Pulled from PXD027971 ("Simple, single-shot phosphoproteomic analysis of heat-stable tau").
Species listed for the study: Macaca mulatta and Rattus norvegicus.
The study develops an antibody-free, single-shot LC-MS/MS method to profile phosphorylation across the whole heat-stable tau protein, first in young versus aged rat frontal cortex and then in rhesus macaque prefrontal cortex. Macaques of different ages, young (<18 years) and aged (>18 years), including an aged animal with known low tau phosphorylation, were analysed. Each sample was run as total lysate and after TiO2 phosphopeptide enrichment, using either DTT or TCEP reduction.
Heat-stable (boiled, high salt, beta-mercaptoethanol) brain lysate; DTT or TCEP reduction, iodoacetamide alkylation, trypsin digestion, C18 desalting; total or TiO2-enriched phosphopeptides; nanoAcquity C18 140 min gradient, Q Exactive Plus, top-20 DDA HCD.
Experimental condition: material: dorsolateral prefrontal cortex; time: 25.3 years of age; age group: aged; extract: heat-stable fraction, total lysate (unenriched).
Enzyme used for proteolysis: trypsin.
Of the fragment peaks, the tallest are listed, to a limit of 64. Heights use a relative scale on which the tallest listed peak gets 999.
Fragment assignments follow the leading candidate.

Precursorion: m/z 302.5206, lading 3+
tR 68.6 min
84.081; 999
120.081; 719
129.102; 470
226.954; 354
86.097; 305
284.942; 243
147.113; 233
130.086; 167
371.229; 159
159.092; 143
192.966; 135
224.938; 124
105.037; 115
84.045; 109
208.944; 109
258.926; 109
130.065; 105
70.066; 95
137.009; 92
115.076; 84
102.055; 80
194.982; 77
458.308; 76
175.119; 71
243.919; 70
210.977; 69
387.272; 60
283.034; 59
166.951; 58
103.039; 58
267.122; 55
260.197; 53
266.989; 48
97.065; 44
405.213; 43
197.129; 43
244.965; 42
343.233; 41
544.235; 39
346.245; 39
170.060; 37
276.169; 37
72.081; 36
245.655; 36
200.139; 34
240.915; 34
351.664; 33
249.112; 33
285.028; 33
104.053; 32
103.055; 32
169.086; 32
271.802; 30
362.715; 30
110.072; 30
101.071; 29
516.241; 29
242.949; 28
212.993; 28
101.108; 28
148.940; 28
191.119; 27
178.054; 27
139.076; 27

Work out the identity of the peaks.
84.045: imm. E-H2O, 84.081: imm. K-NH3, 86.097: imm. L/I, 101.071: imm. Q, 101.108: imm. K, 102.055: imm. E, 120.081: imm. F, 129.102: y1-H2O, 130.086: y1-NH3, 147.113: y1, 260.197: y2, 276.169: b2, 371.229: y3-NH3, 405.213: b3

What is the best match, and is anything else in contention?
FKELQIK, probability 0.90

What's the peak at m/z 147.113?
m/z 147.113, ion y1, the last residue (K), charge 1+.

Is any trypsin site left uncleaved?
Yes, 1: after K2.

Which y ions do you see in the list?
y1 and y2.